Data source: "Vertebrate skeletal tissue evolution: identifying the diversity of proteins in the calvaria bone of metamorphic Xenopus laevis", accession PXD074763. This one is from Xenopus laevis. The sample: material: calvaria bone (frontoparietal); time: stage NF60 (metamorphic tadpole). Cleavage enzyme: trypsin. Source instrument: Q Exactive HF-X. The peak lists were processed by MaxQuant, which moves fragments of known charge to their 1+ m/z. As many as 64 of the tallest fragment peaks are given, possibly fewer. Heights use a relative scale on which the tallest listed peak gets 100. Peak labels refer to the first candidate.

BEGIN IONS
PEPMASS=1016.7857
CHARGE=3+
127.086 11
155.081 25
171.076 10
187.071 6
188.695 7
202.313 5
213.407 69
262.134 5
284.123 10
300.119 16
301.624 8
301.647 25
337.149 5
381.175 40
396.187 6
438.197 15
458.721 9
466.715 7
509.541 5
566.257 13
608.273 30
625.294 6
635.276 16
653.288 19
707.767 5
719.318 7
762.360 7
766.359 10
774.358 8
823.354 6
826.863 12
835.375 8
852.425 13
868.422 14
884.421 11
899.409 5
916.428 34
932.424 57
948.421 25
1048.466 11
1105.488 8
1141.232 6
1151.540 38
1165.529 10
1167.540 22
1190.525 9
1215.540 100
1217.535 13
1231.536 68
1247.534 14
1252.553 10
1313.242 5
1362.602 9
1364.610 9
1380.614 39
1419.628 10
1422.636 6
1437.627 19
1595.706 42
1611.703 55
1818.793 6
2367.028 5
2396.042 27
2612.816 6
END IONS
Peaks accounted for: a(2) 127.086 | b(2) 155.081 | int. GP[Oxidation] 171.076 | int. GE 187.071 | int. GEP 284.123 | int. P[Oxidation]GE 300.119 | int. P[Oxidation]GPQ 396.187 | y(10)++ 466.715 | b(7) 566.257 | y(13)++ 608.273 | a(8) 625.294 | b(8)-H2O 635.276 | b(8) 653.288 | y(8) 762.360 | b(10) 823.354 | y(10) 932.424 | b(12) 1048.466 | b(13) 1105.488 | y(13) 1215.540 | b(14) 1252.553 | b(15)-H2O 1362.602 | b(15) 1380.614 | b(16)-H2O 1419.628 | b(16) 1437.627 | y(17) 1611.703 | y(25) 2396.042
Peptide candidates:
1. GPPGP[Oxidation]SGSP[Oxidation]GPQGFQGPP[Oxidation]GEPGEP[Oxidation]GASGAMGP[Oxidation]R: 15%
2. GPP[Oxidation]GPSGSP[Oxidation]GPQGFQGP[Oxidation]PGEPGEP[Oxidation]GASGAMGP[Oxidation]R: 10%
3. GPPGP[Oxidation]SGSP[Oxidation]GPQGFQGP[Oxidation]PGEPGEP[Oxidation]GASGAM[Oxidation]GPR: 5%
4. none of these: 70%
Measured neutral mass: 3047.335 Da